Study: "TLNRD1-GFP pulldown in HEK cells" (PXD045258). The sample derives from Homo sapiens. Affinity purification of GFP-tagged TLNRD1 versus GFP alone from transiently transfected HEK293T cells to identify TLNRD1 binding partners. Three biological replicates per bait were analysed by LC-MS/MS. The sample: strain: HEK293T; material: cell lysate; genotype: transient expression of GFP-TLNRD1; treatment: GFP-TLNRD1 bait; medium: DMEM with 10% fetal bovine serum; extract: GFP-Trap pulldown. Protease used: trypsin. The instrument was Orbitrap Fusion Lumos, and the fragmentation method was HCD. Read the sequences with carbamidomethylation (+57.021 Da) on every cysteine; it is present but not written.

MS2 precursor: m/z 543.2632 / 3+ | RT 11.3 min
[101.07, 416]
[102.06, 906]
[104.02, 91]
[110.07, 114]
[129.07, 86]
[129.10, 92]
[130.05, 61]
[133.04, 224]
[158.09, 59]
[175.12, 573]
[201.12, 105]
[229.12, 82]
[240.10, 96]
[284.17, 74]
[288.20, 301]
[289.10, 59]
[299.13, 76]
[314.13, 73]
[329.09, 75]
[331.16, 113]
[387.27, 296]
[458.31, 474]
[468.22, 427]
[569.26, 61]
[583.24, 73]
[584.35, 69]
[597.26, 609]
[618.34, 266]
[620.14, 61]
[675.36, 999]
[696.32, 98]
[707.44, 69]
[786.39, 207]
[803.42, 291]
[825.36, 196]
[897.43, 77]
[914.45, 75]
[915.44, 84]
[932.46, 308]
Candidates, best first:
1. CR[Methyl]HEVEQGCAVLR | 0.90
PTMs: methylation on R2
Chemical formula: C65H110N24O21S2
Calculated mass: 1626.7719 Da
Precursor mass error: -2.5 ppm
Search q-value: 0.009
Source protein: Talin rod domain-containing protein 1 (TLNRD1, Q9H1K6)
Location: 156-168
Precursor neutral mass: 1626.768 Da
Assignments:
m/z 101.07: immonium Q
m/z 102.06: immonium E
m/z 110.07: immonium H
m/z 133.04: a1
m/z 158.09: y1-NH3
m/z 175.12: y1
m/z 201.12: internal EV-CO
m/z 229.12: internal EV
m/z 288.20: y2
m/z 289.10: internal GCA
m/z 299.13: b4 2+
m/z 314.13: b2-NH3
m/z 331.16: b2
m/z 387.27: y3
m/z 458.31: y4
m/z 468.22: b3
m/z 569.26: a4
m/z 597.26: b4
m/z 618.34: y5
m/z 675.36: y6
m/z 696.32: b5
m/z 786.39: y7-NH3
m/z 803.42: y7
m/z 825.36: b6
m/z 914.45: y8-H2O
m/z 915.44: y8-NH3
m/z 932.46: y8